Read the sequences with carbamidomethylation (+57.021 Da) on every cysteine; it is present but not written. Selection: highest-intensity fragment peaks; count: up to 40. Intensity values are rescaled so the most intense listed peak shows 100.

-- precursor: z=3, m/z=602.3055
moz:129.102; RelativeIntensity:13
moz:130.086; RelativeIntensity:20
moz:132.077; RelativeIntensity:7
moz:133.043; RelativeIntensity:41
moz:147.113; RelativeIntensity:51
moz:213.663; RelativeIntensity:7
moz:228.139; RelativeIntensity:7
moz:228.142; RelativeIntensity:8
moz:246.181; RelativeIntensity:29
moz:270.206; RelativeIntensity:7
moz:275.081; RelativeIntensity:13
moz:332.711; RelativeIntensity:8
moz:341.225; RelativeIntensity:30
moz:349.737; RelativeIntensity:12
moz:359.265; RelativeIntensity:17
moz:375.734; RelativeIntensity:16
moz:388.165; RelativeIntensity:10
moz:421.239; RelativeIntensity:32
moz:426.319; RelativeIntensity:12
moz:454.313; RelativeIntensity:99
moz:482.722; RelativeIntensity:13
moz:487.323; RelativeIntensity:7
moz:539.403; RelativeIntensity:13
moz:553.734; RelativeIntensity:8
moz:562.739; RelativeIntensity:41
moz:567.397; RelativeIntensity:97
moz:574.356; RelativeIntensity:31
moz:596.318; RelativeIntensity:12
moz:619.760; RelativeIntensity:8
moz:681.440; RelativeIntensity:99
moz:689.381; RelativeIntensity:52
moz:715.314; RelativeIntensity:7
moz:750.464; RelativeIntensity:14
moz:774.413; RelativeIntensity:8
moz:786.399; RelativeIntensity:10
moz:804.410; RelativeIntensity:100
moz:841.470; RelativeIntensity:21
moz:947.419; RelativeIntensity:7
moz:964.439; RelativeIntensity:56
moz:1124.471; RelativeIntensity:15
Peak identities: y1 +K = 147.113, y2 +V = 246.181, y3 +L = 359.265, y4 +Q = 487.323, y5 +S = 574.356, y6 +D = 689.381, y7 +D = 804.410, y8 +C = 964.439, y8^2+ = 482.722, y9 +C = 1124.471, y9^2+ = 562.739, y10^2+ +N = 619.760, b2 +AR = 228.142, b3 +I = 341.225, b4 +I = 454.313, b5 +L = 567.397, b6 +N = 681.440, b7 +C = 841.470, b7^2+ = 421.239, y1-H2O = 129.102, y1-NH3 = 130.086, y7-H2O = 786.399, y8-NH3 = 947.419, y9-H2O^2+ = 553.734, b6-NH3^2+ = 332.711, b12-NH3^2+ = 715.314, a4 = 426.319, a5 = 539.403, int NC = 275.081, int LNC = 388.165, Imm-C(cam) = 133.043
Ranking:
1) ARIILNCCDDSQLVK (prob. 99%)
Precursor error: -1.4 ppm | Bond coverage: 13 of 14 | Observed mass: 1803.895 Da | Order not shown by the fragments: A1-R2

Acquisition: These are HCD spectra. Sample: chemically synthesised peptides.